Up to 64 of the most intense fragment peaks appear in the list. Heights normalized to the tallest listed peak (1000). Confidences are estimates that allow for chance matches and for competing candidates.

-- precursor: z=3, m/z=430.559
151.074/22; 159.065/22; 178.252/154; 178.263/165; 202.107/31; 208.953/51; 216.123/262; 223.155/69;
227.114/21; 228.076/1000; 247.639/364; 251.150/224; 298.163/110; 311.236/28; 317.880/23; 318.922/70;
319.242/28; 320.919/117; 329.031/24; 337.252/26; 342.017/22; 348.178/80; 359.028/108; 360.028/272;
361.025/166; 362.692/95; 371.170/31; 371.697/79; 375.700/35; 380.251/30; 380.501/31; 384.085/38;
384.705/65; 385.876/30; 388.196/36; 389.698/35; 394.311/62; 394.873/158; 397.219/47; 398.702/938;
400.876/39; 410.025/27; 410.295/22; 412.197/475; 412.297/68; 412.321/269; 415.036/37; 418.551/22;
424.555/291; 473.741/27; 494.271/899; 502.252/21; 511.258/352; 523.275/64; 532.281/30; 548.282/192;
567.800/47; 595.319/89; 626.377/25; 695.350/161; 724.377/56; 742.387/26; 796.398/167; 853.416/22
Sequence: HLPAEFTPAVHA (99%)
Theoretical neutral mass: 1288.6564 Da | Bond coverage: 6 of 11 | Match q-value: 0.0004 | Protein's organism: Homo sapiens | Residues the ladder does not order: H1-L2, P3-E5, A9-V10, H11-A12
Matched peaks: b7^2 at 398.70; y5 at 494.27; y5^2 at 247.64; y10-H2O^2 at 511.26; precursor-H2O^3 at 424.56; b2 at 251.15; b5 at 548.28; b7 at 796.40; b6 at 695.35; y6^2 at 298.16; y7-H2O^2 at 362.69; y6 at 595.32; b6^2 at 348.18; y7^2 at 371.70; a2 at 223.16; b10-H2O^2 at 523.28; y7-H2O at 724.38; y11-H2O^2 at 567.80; y4 at 397.22; b7-H2O^2 at 389.70; b10^2 at 532.28; b9-H2O^2 at 473.74; y7 at 742.39; y8-H2O at 853.42; y2 at 227.11

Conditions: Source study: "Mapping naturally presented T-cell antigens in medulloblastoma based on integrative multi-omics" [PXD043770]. Organism of origin: Homo sapiens. Recorded for this sample: material: brain tumor tissue; clinical group: medulloblastoma; extract: HLA class I immunoprecipitation (W6/32). The samples were not digested with a protease. The mass spectrometer used was Orbitrap Fusion Lumos, with CID as the fragmentation method.